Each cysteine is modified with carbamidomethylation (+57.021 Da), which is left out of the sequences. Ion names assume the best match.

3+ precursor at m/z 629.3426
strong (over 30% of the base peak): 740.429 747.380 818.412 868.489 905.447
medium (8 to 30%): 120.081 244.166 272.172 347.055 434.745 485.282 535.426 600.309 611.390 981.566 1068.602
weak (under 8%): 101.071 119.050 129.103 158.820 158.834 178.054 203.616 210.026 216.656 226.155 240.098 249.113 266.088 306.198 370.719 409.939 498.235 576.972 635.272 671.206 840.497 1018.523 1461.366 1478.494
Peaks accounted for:
* 905.447 = y8
* 868.489 = b7
* 747.380 = y6
* 740.429 = b6
* 818.412 = y7
* 611.390 = b5
* 600.309 = y5
* 120.081 = b2-17^2+
* 272.172 = y2
* 485.282 = y4
* 434.745 = b7^2+
* 1068.602 = b9
* 981.566 = b8
* 1018.523 = y9
* 101.071 = imm. Q
* 370.719 = b6^2+
* 840.497 = a7
* 306.198 = b5^2+
Possible peptides:
1. VRELLEQISAFDNVPR 0.99
Elemental formula: C83H136N24O26; Mass error: +0.1 ppm; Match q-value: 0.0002; Protein: Cell growth-regulating nucleolar protein (LYAR, Q9NX58); Residues the ladder does not order: V1-L5, N13-V14, P15-R16

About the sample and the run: This one is from Homo sapiens. The protein sample was treated with trypsin for digestion. Data acquired on Q Exactive Plus. Charge deconvolution was applied to those fragments whose charge was readable.